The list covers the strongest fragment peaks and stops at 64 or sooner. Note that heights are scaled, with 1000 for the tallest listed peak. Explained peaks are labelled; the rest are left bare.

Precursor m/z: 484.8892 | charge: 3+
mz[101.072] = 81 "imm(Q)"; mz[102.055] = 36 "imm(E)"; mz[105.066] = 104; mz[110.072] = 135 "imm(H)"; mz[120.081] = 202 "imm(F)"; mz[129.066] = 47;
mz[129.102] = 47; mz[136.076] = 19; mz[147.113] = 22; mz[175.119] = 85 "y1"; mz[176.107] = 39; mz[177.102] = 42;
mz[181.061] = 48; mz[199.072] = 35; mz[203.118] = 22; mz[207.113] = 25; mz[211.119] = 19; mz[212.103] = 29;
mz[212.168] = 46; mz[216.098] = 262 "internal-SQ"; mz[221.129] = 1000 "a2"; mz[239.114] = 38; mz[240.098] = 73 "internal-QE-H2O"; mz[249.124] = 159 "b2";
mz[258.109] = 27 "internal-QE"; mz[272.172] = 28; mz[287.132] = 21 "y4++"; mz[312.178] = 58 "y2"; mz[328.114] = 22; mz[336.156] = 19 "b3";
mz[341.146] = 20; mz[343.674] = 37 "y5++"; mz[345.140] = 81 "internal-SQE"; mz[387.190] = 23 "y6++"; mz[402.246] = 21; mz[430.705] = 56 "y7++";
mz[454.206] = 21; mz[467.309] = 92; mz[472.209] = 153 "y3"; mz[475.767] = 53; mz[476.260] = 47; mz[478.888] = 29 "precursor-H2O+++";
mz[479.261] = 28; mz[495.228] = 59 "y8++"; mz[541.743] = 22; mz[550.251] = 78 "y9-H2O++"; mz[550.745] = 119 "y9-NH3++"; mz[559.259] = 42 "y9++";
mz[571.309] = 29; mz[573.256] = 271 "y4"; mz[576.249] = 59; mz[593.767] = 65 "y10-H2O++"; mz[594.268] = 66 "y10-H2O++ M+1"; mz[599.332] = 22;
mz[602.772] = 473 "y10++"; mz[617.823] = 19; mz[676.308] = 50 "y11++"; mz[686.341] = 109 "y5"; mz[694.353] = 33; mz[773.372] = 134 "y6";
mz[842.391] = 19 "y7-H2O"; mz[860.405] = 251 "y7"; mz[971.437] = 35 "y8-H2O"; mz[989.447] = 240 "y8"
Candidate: TFSQESSLTC[Carbamidomethyl]HR
ID confidence: 99%
Elemental formula: C59H93N19O22S
Precursor error: -0.4 ppm
Share of listed intensity explained: 81%
Backbone bonds with an ion: 11 of 11
Source protein: Zinc finger protein 611 (ZNF611, Q8N823)
Residues: 295-306

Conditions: Biological source: Homo sapiens. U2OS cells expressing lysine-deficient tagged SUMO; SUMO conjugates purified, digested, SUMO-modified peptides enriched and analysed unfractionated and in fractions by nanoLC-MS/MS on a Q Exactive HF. Recorded for this sample: strain: U2OS; material: cells; method: Q Exactive HF; fraction: F3. Peptides were generated by digestion with trypsin. Fragment ions were generated by HCD.